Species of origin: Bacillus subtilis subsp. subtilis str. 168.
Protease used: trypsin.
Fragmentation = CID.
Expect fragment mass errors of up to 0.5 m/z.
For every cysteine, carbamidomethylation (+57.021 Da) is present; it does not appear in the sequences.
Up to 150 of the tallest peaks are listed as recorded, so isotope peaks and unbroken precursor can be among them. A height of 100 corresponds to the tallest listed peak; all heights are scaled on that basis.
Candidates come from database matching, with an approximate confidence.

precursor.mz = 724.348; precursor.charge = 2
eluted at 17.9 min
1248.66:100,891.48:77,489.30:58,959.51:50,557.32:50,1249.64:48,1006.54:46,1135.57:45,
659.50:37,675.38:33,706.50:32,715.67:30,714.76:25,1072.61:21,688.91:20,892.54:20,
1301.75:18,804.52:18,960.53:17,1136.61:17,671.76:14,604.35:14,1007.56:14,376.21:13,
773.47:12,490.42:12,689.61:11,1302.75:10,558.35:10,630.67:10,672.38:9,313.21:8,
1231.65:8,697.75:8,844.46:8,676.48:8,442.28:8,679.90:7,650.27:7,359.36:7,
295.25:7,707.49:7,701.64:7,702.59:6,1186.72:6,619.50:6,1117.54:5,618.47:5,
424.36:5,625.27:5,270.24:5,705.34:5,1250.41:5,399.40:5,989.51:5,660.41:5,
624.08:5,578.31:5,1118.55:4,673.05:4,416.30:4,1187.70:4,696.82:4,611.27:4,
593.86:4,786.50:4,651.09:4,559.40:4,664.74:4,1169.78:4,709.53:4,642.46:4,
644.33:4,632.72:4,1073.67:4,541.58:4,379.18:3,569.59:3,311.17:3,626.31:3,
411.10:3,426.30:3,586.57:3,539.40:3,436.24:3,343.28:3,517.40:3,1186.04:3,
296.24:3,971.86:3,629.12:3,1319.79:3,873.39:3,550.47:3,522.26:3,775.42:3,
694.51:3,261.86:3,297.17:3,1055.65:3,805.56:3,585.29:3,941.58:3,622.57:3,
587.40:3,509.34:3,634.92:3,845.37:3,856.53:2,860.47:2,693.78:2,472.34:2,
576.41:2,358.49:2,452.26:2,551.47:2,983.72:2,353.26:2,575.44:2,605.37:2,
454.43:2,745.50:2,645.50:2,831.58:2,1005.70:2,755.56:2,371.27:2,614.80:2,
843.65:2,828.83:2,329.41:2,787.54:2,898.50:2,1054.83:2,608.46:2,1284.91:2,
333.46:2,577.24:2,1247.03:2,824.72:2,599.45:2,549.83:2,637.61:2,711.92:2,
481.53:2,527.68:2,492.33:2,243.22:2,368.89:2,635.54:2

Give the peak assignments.
376.21 [y3 +NDK] | 489.30 [y4 +L] | 604.35 [y5 +D] | 675.38 [y6 +A] | 804.52 [y7 +E] | 891.48 [y8 +S] | 1006.54 [y9 +D] | 1135.57 [y10 +E] | 1248.66 [y11 +L] | 688.91 [y12²⁺ +K] | 313.21 [b3 +AKL] | 442.28 [b4 +E] | 557.32 [b5 +D] | 644.33 [b6 +S] | 773.47 [b7 +E] | 844.46 [b8 +A] | 959.51 [b9 +D] | 1072.61 [b10 +L] | 1186.72 [b11 +N] | 1301.75 [b12 +D] | 472.34 [y4-NH3] | 989.51 [y9-NH3] | 1117.54 [y10-H2O] | 1231.65 [y11-NH3] | 295.25 [b3-H2O] | 424.36 [b4-H2O] | 539.40 [b5-H2O] | 941.58 [b9-H2O] | 1055.65 [b10-NH3] | 715.67 [precursor-H2O²⁺] | 490.42 [y4+i] | 558.35 [b5+i] | 605.37 [y5+i] | 676.48 [y6+i] | 805.56 [y7+i] | 845.37 [b8+i] | 892.54 [y8+i] | 960.53 [b9+i] | 1007.56 [y9+i] | 1073.67 [b10+i] | 1136.61 [y10+i] | 1187.70 [b11+i] | 1249.64 [y11+i] | 1302.75 [b12+i]

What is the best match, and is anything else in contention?
  AKLEDSEADLNDK, 0.99

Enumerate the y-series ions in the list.
y3, y4, y5, y6, y7, y8, y9, y10, y11 and y12.

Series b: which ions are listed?
b3, b4, b5, b6, b7, b8, b9, b10, b11 and b12.

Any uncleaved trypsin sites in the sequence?
After K2; 1 in total.